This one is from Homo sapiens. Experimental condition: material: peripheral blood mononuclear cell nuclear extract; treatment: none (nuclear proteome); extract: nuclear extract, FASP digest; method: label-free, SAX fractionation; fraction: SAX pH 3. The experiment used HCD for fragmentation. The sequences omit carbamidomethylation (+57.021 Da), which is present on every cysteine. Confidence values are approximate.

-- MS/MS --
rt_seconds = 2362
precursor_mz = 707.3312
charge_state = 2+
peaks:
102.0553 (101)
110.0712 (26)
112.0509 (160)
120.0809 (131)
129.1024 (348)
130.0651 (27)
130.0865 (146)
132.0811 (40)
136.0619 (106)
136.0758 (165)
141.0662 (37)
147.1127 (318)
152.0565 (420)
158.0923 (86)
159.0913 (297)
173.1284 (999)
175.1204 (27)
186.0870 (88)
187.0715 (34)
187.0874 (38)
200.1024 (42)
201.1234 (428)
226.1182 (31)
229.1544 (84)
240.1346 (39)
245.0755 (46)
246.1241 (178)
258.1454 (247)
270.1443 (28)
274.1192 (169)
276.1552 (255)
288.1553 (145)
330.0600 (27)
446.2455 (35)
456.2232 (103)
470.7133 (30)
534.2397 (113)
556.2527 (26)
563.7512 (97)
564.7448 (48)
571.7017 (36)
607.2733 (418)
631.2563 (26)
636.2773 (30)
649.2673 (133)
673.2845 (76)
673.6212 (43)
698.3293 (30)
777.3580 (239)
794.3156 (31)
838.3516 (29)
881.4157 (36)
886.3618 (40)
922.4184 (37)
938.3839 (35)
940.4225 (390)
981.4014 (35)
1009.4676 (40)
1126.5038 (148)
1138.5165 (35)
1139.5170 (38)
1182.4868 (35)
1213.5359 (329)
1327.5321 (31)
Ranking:
  SLSWYKDEEEK (high)
Mods: none; Monoisotopic mass: 1412.6460 Da; Error: +1.3 ppm; Intensity explained: 74%; Source protein: Dynamin-2 (DNM2, P50570); Protein positions: 549-559; Taxon: Homo sapiens; Observed mass: 1412.648 Da; Order not fixed by the main ion series: S1-L2
Interpreted peaks:
- 147.11: y1
- 276.16: y2
- 534.24: y4
- 649.27: y5
- 777.36: y6
- 940.42: y7
- 470.71: y7++
- 1126.50: y8
- 563.75: y8++
- 1213.54: y9
- 607.27: y9++
- 201.12: b2
- 288.16: b3
- 1009.47: b8
- 129.10: y1-H2O
- 130.09: y1-NH3
- 258.15: y2-H2O
- 631.26: y5-H2O
- 922.42: y7-H2O
- 270.14: b3-H2O
- 456.22: b4-H2O
- 173.13: a2
- 698.33: prec-H2O++
- 245.08: int(DE)
- 246.12: int(SW-CO)
- 274.12: int(SW)
- 102.06: imm. E
- 136.08: imm. Y
- 159.09: imm. W